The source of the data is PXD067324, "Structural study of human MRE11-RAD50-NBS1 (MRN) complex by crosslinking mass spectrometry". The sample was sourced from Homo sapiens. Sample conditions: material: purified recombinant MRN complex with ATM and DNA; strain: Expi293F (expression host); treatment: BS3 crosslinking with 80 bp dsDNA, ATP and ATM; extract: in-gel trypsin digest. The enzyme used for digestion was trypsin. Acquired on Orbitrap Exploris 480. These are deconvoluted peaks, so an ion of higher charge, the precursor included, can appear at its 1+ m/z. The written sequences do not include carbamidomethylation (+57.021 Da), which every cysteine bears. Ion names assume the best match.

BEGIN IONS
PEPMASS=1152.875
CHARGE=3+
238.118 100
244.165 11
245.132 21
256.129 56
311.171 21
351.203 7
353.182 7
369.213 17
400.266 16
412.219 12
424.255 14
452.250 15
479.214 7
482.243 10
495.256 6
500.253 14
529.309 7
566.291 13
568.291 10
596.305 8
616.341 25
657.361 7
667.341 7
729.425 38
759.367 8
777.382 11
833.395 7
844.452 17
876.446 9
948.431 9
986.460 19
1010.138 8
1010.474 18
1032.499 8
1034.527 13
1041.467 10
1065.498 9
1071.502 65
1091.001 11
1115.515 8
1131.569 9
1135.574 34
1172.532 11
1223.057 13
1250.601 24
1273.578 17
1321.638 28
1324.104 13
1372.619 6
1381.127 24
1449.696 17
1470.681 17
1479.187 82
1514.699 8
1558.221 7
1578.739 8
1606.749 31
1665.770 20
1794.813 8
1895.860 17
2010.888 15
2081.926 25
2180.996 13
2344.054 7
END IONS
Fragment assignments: y2 +PK at 244.165, y3 +R at 400.266, y4 +E at 529.309, y5 +S at 616.341, y6 +L at 729.425, y7 +D at 844.452, y8 +W(+3.99) at 1034.527, y9 +T at 1135.574, y9^2+ at 568.291, y10 +D at 1250.601, y11 +A at 1321.638, y12 +Q at 1449.696, y13 +E at 1578.739, y14 +S at 1665.770, y14^2+ at 833.395, y15 +E at 1794.813, y16 +T at 1895.860, y16^2+ at 948.431, y17 +D at 2010.888, y18 +A at 2081.926, y18^2+ at 1041.467, y19 +V at 2180.996, y19^2+ at 1091.001, y20 +Y at 2344.054, y20^2+ at 1172.532, y21^2+ +T at 1223.057, y22^2+ +T at 1273.578, y23^2+ +T at 1324.104, y24^2+ +N at 1381.127, y26^2+ +PV at 1479.187, y27^2+ +A at 1514.699, y28^2+ +S at 1558.221, y29^2+ +P at 1606.749, y29^3+ at 1071.502, b2 +LM at 245.132, b5 +PSA at 500.253, y24-17^2+ at 1372.619, y26-17^2+ at 1470.681, b5-18 at 482.243, PSA-18 internal at 238.118, PSA internal at 256.129, PVN internal at 311.171, PSAP internal at 353.182, PVNT internal at 412.219, PSAPV internal at 452.250, PSAPVN internal at 566.291
Ranking:
- LMPSAPVNTTTYVADTESEQADTW(+3.99)DLSERPK: high, 90%
Elemental formula: C147H230N38O56S
Intensity explained: 84%
Protein match: Nibrin (NBN, O60934)
Protein positions: 352-382
Organism: Homo sapiens
Precursor neutral mass: 3455.603 Da
Order taken from the database: L1-M2, P6-V7, P30-K31